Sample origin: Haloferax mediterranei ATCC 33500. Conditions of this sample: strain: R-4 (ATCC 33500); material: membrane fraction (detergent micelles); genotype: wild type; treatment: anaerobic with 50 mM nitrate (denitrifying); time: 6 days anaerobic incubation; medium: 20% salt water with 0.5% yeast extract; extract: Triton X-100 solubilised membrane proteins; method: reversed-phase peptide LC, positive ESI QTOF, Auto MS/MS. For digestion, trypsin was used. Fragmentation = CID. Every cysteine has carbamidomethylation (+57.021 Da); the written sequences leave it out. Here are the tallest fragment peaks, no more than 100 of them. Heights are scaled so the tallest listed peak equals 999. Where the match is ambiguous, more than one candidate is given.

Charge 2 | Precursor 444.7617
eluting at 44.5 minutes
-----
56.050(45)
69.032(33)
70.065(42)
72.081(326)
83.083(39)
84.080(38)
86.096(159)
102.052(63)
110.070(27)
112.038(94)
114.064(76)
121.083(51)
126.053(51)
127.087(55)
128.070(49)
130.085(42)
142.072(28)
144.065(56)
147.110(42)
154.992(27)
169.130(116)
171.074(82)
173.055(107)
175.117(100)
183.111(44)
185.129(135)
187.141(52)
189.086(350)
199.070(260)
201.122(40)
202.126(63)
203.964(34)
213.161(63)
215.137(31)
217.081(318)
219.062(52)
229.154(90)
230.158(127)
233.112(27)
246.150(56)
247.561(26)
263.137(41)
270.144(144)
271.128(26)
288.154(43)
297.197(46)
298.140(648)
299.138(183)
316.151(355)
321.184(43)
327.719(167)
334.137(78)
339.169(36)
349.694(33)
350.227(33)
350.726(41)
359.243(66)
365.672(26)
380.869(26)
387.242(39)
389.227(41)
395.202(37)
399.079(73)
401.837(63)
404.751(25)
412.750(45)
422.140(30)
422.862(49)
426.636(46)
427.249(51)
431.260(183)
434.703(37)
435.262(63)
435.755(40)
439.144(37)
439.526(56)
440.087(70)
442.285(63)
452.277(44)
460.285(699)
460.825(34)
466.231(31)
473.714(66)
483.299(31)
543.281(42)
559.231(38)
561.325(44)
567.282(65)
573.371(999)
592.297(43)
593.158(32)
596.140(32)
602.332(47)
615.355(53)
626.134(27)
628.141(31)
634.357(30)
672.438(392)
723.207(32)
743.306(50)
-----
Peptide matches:
1. DTVITLAR (99%)
Chemical formula: C38H69N11O13
Monoisotopic mass: 887.5076 Da
Explained intensity: 56%
Bond coverage: 6 of 7
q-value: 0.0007
Protein's organism: Haloferax mediterranei
Residues the ladder does not order: L6-A7
Annotation: 573.371: y5 | 460.285: y4 | 298.140: b3-H2O | 672.438: y6 | 316.151: b3 | 189.086: a2 | 72.081: V immonium | 217.081: b2 | 199.070: b2-H2O | 327.719: y6-H2O^2 | 86.096: L/I immonium | 185.129: internal LA | 175.117: y1 | 359.243: y3 | 213.161: internal VI | 442.285: y4-H2O | 183.111: internal TV-H2O | 288.154: a3 | 435.755: p-H2O^2 | 201.122: internal TV | 387.242: y7^2 | 215.137: internal IT